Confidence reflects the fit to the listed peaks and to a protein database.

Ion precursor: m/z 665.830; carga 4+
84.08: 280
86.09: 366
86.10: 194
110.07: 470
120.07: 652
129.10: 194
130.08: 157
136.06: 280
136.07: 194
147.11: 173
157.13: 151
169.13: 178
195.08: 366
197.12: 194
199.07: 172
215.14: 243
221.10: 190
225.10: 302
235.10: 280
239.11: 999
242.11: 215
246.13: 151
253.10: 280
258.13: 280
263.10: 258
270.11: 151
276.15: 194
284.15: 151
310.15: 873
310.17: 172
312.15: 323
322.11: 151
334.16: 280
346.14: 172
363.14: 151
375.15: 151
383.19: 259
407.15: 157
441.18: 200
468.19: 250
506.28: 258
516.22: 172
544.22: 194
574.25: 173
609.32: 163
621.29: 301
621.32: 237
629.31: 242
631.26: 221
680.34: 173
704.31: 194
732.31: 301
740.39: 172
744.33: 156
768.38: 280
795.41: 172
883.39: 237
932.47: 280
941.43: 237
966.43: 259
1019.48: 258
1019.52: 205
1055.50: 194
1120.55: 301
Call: THAPVDFDTALASTITSHDAGYIEK
Confidence: 0.90
Modifications: none
Formula: C117H178N30O41
Explained intensity: 25%
Backbone bonds with an ion: 10 of 24
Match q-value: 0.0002
Precursor neutral mass: 2659.291 Da
Peak assignments:
136.07  Imm-Y
147.11  y1
239.11  b2
276.15  y2
310.15  b3
506.28  b5
609.32  y5
621.29  b6
883.39  b8
966.43  b9-H2O
1019.48  y9
1055.50  b10

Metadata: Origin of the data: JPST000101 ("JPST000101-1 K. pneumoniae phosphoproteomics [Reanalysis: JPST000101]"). Material from Klebsiella pneumoniae was analysed. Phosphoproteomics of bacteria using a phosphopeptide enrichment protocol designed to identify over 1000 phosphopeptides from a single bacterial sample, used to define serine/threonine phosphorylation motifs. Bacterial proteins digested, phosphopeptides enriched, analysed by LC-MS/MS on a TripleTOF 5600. The proteins had been digested by trypsin. Instrument for these spectra: TripleTOF 5600.